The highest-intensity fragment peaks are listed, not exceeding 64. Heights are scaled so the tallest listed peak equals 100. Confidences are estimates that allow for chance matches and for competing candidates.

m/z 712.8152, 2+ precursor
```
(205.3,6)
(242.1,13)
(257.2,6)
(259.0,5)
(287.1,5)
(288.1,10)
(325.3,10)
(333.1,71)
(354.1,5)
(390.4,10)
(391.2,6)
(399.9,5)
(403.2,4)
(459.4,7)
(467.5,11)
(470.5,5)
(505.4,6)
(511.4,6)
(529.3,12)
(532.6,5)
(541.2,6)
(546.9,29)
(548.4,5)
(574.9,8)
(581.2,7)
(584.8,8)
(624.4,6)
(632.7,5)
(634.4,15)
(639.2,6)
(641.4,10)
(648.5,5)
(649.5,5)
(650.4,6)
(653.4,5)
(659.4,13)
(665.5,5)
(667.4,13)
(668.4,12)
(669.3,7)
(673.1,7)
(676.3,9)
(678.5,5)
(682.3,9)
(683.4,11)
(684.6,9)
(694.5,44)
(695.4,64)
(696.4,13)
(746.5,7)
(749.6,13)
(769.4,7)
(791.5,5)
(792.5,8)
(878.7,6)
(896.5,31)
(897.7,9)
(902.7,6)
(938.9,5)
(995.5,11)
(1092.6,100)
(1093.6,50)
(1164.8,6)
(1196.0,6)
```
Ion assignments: 333.1 (b2); 511.4 (b4-H2O); 529.3 (b4); 546.9 (y10(2+)); 634.4 (y6); 676.3 (b5); 749.6 (y7); 791.5 (b6); 896.5 (y8); 897.7 (y8 M+1); 995.5 (y9 or b8); 1092.6 (y10); 1093.6 (y10 M+1)
Candidate: (cam)-C(cam)DPVFDFGTGPR
ID confidence: 0.40
Could also be: none in contention
Neutral mass: 1423.616 Da

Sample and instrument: The biological material was derived from Mus musculus. Sample conditions: strain: Neuro2A; material: anti-FLAG immunoprecipitate from whole cell extract; extract: anti-FLAG affinity purification, SDS-PAGE. Digest: trypsin. The mass spectrometer was LTQ Orbitrap. Fragment m/z values are accurate only to about 0.5.